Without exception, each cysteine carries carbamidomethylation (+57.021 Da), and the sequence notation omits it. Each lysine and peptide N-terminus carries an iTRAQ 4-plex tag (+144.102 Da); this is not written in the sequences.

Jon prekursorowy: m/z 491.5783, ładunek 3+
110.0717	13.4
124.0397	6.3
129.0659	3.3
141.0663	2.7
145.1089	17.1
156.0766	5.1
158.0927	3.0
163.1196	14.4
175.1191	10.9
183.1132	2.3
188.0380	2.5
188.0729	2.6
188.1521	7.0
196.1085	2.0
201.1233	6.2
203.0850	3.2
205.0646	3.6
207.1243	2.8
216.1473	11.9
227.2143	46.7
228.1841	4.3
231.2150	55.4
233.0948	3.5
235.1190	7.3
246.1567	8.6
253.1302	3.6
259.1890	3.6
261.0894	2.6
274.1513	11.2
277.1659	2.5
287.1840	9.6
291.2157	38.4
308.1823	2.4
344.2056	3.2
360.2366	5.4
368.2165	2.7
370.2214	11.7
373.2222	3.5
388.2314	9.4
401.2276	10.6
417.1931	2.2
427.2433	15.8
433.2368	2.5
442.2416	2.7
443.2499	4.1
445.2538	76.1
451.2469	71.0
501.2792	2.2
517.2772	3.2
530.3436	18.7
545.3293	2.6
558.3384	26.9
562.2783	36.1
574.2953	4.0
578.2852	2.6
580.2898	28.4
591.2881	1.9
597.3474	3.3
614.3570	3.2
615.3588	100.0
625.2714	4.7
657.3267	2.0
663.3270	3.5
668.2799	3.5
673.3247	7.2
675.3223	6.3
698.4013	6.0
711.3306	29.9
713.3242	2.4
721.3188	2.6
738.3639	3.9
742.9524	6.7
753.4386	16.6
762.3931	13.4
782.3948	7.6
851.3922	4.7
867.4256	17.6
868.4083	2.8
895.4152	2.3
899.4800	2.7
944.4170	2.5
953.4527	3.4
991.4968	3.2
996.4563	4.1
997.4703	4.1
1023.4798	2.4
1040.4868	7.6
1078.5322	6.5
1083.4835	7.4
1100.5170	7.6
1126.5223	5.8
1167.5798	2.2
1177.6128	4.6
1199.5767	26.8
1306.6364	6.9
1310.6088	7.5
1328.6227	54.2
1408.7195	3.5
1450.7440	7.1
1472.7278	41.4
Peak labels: 145.11 [intact tag] | 188.15 [a1] | 205.06 [int GM(ox)] | 216.15 [b1] | 233.09 [int ME-28] | 259.19 [a2] | 261.09 [int ME] | 287.18 [b2] | 291.22 [y1] | 360.24 [a3] | 370.22 [b3-18] | 388.23 [b3] | 427.24 [b4-18] | 433.24 [y2-18] | 445.25 [b4] | 451.25 [y2] | 530.34 [a5] | 558.34 [b5] | 562.28 [y3-18] | 580.29 [y3] | 597.35 [b6-18] | 615.36 [b6] | 698.40 [b7-64] | 711.33 [y4] | 762.39 [b7] | 851.39 [y6-64] | 1472.73 [precursor]
Proposed peptide: AATGLGM(ox)MECK
Confidence: high
Elemental formula: C54[13C]6H105N15[15N]2O19S3; Monoisotopic mass: 1471.7077 Da; Precursor error: +3.7 ppm; Intensity explained: 53%; Protein's organism: Neisseria gonorrhoeae; Neutral mass: 1471.713 Da; Order taken from the database: none

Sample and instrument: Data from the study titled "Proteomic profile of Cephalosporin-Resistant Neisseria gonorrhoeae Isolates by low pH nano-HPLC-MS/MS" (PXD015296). Organism of origin: Neisseria gonorrhoeae. Recorded for this sample: material: cells; medium: GC agar; time: 20 h growth; extract: whole-cell lysate, tryptic peptides; itraq channels: reference strain ATCC 49226 (114) and three cephalosporin-resistant clinical isolates (115, 116, 117). enzyme=trypsin. The instrument was Q Exactive.